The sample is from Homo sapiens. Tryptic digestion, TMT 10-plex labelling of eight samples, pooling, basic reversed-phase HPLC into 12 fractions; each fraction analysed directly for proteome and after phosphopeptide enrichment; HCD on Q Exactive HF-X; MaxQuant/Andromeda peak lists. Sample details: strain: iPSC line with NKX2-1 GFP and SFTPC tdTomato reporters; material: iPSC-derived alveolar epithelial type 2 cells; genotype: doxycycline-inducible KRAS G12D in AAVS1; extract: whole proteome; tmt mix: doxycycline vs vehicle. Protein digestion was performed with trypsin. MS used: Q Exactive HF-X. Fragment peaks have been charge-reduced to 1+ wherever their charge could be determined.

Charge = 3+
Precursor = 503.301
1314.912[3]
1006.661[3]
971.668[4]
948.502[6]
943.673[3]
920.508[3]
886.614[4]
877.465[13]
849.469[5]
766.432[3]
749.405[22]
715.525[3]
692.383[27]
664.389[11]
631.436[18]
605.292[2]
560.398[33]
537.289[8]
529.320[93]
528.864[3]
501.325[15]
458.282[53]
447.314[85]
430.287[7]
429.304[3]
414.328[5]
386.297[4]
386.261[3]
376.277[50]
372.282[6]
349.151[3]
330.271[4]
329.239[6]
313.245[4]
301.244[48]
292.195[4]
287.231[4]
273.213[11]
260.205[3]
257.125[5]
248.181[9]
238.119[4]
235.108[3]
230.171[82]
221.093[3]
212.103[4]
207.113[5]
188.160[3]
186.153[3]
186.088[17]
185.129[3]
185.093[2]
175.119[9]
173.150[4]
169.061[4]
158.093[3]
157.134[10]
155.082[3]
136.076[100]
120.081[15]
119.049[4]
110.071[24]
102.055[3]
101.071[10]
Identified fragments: 376.28 y1, 447.31 y2, 560.40 y3, 631.44 y4, 458.28 b1, 529.32 b2, 692.38 b3, 749.41 b4, 877.47 b5, 948.50 b6, 429.30 y2-H2O, 430.29 a1, 501.33 a2, 664.39 a3, 849.47 a5, 920.51 a6, 157.13 internal AL-CO, 158.09 internal GQ-CO, 185.13 internal AL, 186.09 internal GQ, 207.11 internal AY-CO, 221.09 internal YG, 235.11 internal AY, 257.13 internal GQA, 349.15 internal YGQ, 101.07 imm(Q), 136.08 imm(Y), 230.17 cleaved tag
Top hit: (tmt)-K(succ)AYGQALAK(tmt)
Est. probability: 90%
Other possibilities: none
Modifications: a TMT 6/10/11-plex tag on the N-terminus, succinylation on K1 and a TMT 6/10/11-plex tag on K9 | Molecular formula: C63[13C]8H116N14[15N]2O19 | Bond coverage: 8 of 8 | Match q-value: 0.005 | Protein's organism: Homo sapiens | Neutral mass: 1506.881 Da | Stretches of unproven order: none